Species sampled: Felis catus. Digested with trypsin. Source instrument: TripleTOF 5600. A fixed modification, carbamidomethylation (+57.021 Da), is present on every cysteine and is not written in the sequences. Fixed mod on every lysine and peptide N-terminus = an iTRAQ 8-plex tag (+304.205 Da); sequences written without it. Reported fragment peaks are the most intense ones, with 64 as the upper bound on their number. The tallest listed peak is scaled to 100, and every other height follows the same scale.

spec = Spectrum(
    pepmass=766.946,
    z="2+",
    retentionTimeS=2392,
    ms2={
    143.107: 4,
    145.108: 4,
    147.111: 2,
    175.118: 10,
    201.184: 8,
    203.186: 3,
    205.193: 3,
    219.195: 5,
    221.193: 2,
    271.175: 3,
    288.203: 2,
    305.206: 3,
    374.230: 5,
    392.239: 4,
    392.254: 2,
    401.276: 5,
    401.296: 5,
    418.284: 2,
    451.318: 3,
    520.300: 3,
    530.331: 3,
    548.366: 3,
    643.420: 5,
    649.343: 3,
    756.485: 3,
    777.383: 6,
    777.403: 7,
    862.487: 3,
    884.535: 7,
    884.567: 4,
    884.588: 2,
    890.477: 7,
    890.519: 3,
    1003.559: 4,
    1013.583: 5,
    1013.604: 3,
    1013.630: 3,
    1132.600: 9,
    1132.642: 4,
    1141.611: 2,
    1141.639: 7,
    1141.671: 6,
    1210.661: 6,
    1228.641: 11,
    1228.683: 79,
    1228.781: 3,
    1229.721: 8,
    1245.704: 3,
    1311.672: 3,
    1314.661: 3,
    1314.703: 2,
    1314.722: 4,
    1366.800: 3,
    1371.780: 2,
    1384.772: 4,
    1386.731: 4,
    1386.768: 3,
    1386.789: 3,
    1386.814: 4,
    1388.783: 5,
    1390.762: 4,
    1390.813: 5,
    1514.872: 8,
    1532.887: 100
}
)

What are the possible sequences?
#1 SQEQILEILR (prob. 0.99)

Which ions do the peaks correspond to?
* 175.12 = y1+
* 288.20 = y2+
* 530.33 = y4+
* 643.42 = y5+
* 756.49 = y6+
* 884.57 = y7+
* 1013.60 = y8+
* 1141.67 = y9+
* 392.24 = b1+
* 520.30 = b2+
* 649.34 = b3+
* 777.40 = b4+
* 890.48 = b5+
* 1003.56 = b6+
* 1132.60 = b7+
* 1245.70 = b8+
* 271.18 = y2-NH3+
* 1228.68 = b8-NH3+
* 862.49 = a5+
* 1532.89 = precursor+

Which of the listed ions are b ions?
b1, b2, b3, b4, b5, b6, b7 and b8.

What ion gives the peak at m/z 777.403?
That peak, m/z 777.403, is b4+: the first 4 residues (SQEQ), charge 1+.

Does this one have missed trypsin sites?
Missed cleavages: none.